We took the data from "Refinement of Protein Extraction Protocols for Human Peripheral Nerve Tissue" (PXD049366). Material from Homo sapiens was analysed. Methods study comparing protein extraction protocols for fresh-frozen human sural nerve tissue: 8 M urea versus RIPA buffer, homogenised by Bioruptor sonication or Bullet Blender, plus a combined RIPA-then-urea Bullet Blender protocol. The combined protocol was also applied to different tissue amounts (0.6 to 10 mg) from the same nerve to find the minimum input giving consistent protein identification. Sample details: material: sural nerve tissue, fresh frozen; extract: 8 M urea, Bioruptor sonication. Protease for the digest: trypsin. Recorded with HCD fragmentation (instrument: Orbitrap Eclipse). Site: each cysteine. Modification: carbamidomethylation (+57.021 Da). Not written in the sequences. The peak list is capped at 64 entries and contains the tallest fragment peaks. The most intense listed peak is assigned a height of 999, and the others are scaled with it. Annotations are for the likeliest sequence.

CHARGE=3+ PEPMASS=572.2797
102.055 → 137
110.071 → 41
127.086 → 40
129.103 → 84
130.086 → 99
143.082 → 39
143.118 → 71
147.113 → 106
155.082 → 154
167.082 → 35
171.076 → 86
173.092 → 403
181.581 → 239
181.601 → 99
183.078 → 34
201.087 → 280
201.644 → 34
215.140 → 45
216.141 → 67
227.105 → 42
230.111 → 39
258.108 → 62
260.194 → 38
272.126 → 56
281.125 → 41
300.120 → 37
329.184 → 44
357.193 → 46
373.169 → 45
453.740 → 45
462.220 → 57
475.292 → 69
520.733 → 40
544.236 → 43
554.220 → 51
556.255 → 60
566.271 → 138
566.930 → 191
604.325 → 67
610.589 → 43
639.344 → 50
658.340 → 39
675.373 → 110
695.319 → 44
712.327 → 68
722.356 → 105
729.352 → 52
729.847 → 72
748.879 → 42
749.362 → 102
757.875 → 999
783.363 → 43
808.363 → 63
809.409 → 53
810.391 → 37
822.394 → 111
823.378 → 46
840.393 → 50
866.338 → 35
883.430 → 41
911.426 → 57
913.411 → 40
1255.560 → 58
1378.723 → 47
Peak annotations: y1+ = 147.113, y2+ = 260.194, y5+ = 475.292, y6+ = 604.325, y7+ = 675.373, y13++ = 722.356, y14++ = 757.875, y15++ = 822.394, b2+ = 201.087, b3+ = 272.126, b7+ = 783.363, b9++ = 520.733, b10++ = 556.255, y1-H2O+ = 129.103, y1-NH3+ = 130.086, y7-NH3+ = 658.340, y7-H2O++ = 329.184, y14-H2O++ = 748.879, y14-NH3++ = 749.362, b2-H2O+ = 183.078, a2+ = 173.092, precursor-H2O+++ = 566.271, EQ internal = 258.108, imm(E) = 102.055
Proposed peptide: AEAERPEEQAEASGLK
Est. probability: 99%
Alternative assignments: nothing close
Molecular formula: C70H115N21O29 | Precursor error: +0.2 ppm | Bonds covered: 9 of 15 | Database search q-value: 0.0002 | Organism: Homo sapiens